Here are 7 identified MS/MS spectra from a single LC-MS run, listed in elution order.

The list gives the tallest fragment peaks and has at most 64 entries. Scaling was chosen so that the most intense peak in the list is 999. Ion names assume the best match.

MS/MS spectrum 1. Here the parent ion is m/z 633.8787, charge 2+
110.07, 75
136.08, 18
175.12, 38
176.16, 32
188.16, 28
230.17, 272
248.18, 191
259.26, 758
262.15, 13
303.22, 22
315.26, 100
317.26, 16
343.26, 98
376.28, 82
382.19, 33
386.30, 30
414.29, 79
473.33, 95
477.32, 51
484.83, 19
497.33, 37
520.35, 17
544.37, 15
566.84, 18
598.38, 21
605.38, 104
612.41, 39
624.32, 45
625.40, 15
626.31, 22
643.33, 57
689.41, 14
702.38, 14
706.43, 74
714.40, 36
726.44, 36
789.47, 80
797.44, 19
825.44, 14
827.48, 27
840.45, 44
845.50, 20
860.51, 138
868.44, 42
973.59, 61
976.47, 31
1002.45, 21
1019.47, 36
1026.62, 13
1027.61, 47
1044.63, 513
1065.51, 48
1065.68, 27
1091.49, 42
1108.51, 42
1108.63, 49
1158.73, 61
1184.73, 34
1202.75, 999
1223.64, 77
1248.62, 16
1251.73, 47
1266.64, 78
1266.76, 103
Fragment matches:
- 230.17: intact tag
- 315.26: a1+
- 343.26: b1+
- 376.28: y1+
- 386.30: a2+
- 414.29: b2+
- 477.32: y2+
- 497.33: b3-CH4SO+
- 598.38: b4-CH4SO+
- 605.38: y3+
- 689.41: y4-NH3+
- 706.43: y4+
- 726.44: b5-CH4SO+
- 789.47: y5-CH4SO+
- 827.48: b6-CH4SO+
- 860.51: y6-CH4SO+
- 1266.76: parent+
First choice: [TMT6plex]-LAM[Oxidation]TQTK[TMT6plex], high, 90%
Cleavages seen: 6 of 6; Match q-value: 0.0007; Source protein: Porphobilinogen deaminase (hemC, P16616); Observed mass: 1265.743 Da

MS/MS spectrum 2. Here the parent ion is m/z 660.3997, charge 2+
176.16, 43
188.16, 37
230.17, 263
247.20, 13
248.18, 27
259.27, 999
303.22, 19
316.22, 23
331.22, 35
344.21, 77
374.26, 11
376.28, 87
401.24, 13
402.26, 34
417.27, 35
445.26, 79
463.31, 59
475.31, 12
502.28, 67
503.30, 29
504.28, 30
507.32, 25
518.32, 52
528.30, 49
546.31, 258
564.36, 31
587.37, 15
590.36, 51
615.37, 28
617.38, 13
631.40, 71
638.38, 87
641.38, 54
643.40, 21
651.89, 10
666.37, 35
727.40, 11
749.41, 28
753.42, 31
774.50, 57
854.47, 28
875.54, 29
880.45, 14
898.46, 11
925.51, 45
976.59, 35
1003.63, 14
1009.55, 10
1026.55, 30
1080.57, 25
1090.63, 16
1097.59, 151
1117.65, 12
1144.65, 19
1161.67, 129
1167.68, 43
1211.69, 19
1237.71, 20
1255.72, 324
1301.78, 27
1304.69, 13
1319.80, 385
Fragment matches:
- 230.17: intact tag
- 316.22: a1+
- 344.21: b1+
- 376.28: y1+
- 417.27: a2+
- 445.26: b2+
- 463.31: y2+
- 518.32: a3+
- 528.30: b3-H2O+
- 546.31: b3+
- 564.36: y3+
- 641.38: b4-H2O+
- 643.40: y4-H2O+
- 651.89: parent-NH3++
- 774.50: y5+
- 875.54: y6+
- 976.59: y7+
- 1319.80: parent+
First choice: [TMT6plex]-NTTIPTSK[TMT6plex], very high, 99%
Cleavages seen: 6 of 7; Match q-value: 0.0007; Source protein: Chaperone protein DnaK (dnaK, P17820); Observed mass: 1318.785 Da

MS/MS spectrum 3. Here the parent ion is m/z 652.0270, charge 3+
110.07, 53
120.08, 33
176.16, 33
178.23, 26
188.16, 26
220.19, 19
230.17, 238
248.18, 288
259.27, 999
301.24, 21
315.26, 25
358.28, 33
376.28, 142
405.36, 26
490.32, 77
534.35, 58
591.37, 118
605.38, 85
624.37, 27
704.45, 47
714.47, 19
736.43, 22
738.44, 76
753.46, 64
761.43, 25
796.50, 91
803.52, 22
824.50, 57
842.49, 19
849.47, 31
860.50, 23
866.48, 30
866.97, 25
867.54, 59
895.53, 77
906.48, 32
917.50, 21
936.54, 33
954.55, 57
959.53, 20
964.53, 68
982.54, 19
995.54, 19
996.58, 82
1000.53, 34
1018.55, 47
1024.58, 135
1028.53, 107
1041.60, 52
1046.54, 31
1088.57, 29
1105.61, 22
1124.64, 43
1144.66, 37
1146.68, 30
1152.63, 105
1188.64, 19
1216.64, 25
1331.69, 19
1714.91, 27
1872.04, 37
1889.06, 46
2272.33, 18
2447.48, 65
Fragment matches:
- 120.08: Imm-F
- 230.17: intact tag
- 358.28: a1+
- 376.28: y1+
- 490.32: y2+
- 591.37: y3+
- 738.44: y4+
- 753.46: b5-CH4SO+
- 824.50: b6-CH4SO+
- 849.47: y5-NH3+
- 866.48: y5+
- 895.53: b7-CH4SO+
- 959.53: b7+
- 995.54: y6+
- 1024.58: b8-CH4SO+
- 1088.57: b8+
- 1152.63: b9-CH4SO+
- 1188.64: a9+
- 1216.64: b9+
First choice: [TMT6plex]-RM[Oxidation]GLNAAEQFTNK[TMT6plex], high, 90%
Cleavages seen: 6 of 12; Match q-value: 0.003; Source protein: HPr kinase/phosphorylase (hprK, O34483); Observed mass: 1953.059 Da

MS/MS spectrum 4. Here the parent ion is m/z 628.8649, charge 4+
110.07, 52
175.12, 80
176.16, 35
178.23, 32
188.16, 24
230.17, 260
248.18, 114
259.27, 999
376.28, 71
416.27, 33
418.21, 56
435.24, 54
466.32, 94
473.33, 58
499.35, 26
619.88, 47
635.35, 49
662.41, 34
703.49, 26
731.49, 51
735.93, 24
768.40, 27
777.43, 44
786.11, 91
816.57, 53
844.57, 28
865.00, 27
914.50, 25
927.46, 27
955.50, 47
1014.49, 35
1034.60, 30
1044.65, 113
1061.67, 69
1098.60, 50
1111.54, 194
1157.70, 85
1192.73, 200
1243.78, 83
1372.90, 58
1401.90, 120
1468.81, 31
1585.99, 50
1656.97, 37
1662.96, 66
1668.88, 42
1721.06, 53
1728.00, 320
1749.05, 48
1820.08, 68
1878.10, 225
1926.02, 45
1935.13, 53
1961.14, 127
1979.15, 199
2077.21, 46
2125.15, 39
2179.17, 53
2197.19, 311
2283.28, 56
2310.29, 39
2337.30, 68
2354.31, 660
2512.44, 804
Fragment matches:
- 175.12: y1+
- 230.17: intact tag
- 418.21: y3-NH3+
- 435.24: y3+
- 635.35: y5+
- 703.49: a3+
- 731.49: b3+
- 816.57: a4+
- 844.57: b4+
- 927.46: y7+
- 1014.49: y8+
- 1044.65: b6+
- 1111.54: y9+
- 1401.90: b7+
- 1468.81: y10+
- 1585.99: b9+
- 1668.88: y12+
- 1721.06: a10+
- 1749.05: b10+
- 1878.10: b11+
- 1926.02: y15+
- 1961.14: b12-H2O+
- 1979.15: b12+
- 2512.44: parent+
First choice: [TMT6plex]-K[TMT6plex]GSLAEK[TMT6plex]PSYETVPYR, very high, 99%
Cleavages seen: 12 of 15; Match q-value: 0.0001; Source protein: AB hydrolase superfamily protein YfhM (yfhM, O31581); Observed mass: 2511.430 Da

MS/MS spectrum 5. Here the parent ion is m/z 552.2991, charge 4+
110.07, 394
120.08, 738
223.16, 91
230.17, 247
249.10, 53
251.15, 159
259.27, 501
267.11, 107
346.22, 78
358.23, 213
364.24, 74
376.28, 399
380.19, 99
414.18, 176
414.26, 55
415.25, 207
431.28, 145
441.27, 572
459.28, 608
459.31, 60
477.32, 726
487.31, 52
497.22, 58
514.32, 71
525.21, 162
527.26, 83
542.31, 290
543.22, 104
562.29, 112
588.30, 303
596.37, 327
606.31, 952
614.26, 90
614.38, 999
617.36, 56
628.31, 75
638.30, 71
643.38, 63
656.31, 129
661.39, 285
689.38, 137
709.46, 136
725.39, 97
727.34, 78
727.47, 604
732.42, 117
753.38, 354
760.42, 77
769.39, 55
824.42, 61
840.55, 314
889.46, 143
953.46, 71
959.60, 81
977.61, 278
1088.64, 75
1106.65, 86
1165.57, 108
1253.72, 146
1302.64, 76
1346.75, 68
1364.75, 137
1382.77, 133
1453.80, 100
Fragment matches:
- 110.07: Imm-H
- 120.08: Imm-F
- 223.16: internal-HL-CO
- 230.17: intact tag
- 249.10: internal-EH-H2O
- 251.15: internal-HL
- 267.11: internal-EH
- 358.23: b1+
- 364.24: y4++
- 376.28: y1+
- 380.19: internal-EHL
- 414.18: internal-FEH
- 431.28: a2+
- 441.27: b2-H2O+
- 459.28: b2+
- 459.31: y2-H2O+
- 477.32: y2+
- 527.26: internal-FEHL
- 542.31: b3-CH4SO+
- 543.22: internal-EFEH
- 588.30: b3-H2O+
- 596.37: y3-H2O+
- 606.31: b3+
- 614.38: y3+
- 689.38: b4-CH4SO+
- 709.46: y4-H2O+
- 725.39: a4+
- 727.47: y4+
- 753.38: b4+
- 760.42: b5-CH4SO+
- 824.42: b5+
- 840.55: y5+
- 889.46: b6-CH4SO+
- 953.46: b6+
- 959.60: y6-H2O+
- 977.61: y6+
- 1088.64: y7-H2O+
- 1106.65: y7+
- 1165.57: b8-CH4SO+
- 1253.72: y8+
- 1302.64: b9-CH4SO+
- 1364.75: y9-H2O+
- 1382.77: y9+
- 1453.80: y10+
First choice: [TMT6plex]-QTM[Oxidation]FAEFEHLIHTK[TMT6plex], very high, 99%
Cleavages seen: 13 of 13; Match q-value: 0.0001; Source protein: Oligopeptidase PepF (pepF, O31605); Observed mass: 2205.167 Da

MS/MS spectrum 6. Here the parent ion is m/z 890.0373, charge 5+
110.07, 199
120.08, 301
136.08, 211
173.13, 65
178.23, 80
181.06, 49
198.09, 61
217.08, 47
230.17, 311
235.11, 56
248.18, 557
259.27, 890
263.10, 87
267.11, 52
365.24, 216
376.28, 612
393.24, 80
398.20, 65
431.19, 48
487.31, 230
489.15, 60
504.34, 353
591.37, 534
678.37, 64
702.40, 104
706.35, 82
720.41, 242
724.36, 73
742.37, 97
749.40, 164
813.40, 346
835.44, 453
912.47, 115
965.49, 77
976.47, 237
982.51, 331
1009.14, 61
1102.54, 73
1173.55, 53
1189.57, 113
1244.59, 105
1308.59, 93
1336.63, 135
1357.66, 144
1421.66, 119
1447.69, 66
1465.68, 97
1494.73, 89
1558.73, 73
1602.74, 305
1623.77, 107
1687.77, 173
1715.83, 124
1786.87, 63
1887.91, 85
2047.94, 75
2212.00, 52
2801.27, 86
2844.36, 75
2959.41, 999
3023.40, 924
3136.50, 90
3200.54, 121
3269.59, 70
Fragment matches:
- 110.07: Imm-H
- 120.08: Imm-F
- 136.08: Imm-Y
- 217.08: internal-ES
- 230.17: intact tag
- 235.11: internal-AY
- 263.10: internal-FD
- 267.11: internal-HE
- 365.24: a1+
- 376.28: y1+
- 393.24: b1+
- 487.31: y2-NH3+
- 504.34: y2+
- 591.37: y3+
- 678.37: b4-CH4SO+
- 702.40: y4-H2O+
- 720.41: y4+
- 724.36: b4-H2O+
- 742.37: b4+
- 749.40: b5-CH4SO+
- 813.40: b5+
- 835.44: y5+
- 912.47: b6-CH4SO+
- 965.49: y6-NH3+
- 976.47: b6+
- 982.51: y6+
- 1173.55: b8-CH4SO+
- 1244.59: b9-CH4SO+
- 1308.59: b9+
- 1357.66: b30+++
- 1421.66: b10+
- 1494.73: b11-CH4SO+
- 1558.73: b11+
- 1623.77: b12-CH4SO+
- 1687.77: b12+
First choice: [TMT6plex]-YM[Oxidation]TTAYC[Carbamidomethyl]TALHEFSHESLYQDIK[TMT6plex]SIFDESQK[TMT6plex], high, 90%
Cleavages seen: 14 of 30; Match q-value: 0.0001; Source protein: Spore coat protein (SC09_contig4orf00349, A0A0D1KQX4); Observed mass: 4445.150 Da

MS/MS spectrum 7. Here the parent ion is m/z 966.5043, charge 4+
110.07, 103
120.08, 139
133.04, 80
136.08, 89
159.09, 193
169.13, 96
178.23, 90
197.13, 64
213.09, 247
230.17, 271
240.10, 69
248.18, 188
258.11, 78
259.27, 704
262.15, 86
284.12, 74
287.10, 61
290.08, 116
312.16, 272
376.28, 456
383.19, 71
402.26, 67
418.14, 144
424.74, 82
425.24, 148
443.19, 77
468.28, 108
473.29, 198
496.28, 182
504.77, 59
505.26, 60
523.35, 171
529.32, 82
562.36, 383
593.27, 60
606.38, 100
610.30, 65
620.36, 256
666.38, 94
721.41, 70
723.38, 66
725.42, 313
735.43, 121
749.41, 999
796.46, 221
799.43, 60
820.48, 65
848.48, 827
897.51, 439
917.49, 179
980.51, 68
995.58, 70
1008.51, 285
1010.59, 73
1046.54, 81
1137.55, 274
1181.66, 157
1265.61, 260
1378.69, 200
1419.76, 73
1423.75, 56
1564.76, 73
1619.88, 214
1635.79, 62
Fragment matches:
- 120.08: Imm-F
- 133.04: Imm-C(cam)
- 136.08: Imm-Y
- 159.09: Imm-W
- 169.13: internal-PV-CO
- 197.13: internal-PV
- 213.09: internal-PD
- 230.17: intact tag
- 240.10: internal-EQ-H2O
- 258.11: internal-EQ
- 284.12: internal-APD
- 290.08: internal-C[Carbamidomethyl]E
- 312.16: internal-PDV
- 376.28: y1+
- 383.19: internal-APDV
- 402.26: b2+
- 418.14: internal-C[Carbamidomethyl]EQ
- 425.24: internal-PDVL
- 473.29: b3+
- 496.28: internal-PDVLA
- 562.36: y2+
- 620.36: b4+
- 721.41: a5+
- 725.42: y3+
- 749.41: b5+
- 796.46: y4+
- 820.48: a6+
- 848.48: b6+
- 897.51: y5+
- 980.51: a7+
- 1008.51: b7+
- 1010.59: y6+
- 1137.55: b8+
- 1181.66: y8+
- 1265.61: b9+
- 1378.69: b10+
- 1419.76: y25-NH3++
- 1423.75: y11+
- 1564.76: b12+
- 1619.88: y13+
- 1635.79: b13+
First choice: [TMT6plex]-TAAFEVC[Carbamidomethyl]EQLGEAPDVLAIPVGNAGNITAYWK[TMT6plex], very high, 99%
Cleavages seen: 20 of 31; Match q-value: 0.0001; Source protein: Threonine synthase (thrC, P04990); Observed mass: 3861.988 Da

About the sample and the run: Sample origin: Bacillus subtilis PY79. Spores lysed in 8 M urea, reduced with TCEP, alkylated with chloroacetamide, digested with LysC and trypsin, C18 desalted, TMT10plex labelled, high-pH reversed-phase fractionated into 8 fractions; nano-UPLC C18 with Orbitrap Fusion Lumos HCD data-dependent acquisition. Recorded for this sample: strain: PY79; material: mature spores; extract: high pH reversed-phase peptide fraction; fraction: 5. Cleaved with trypsin.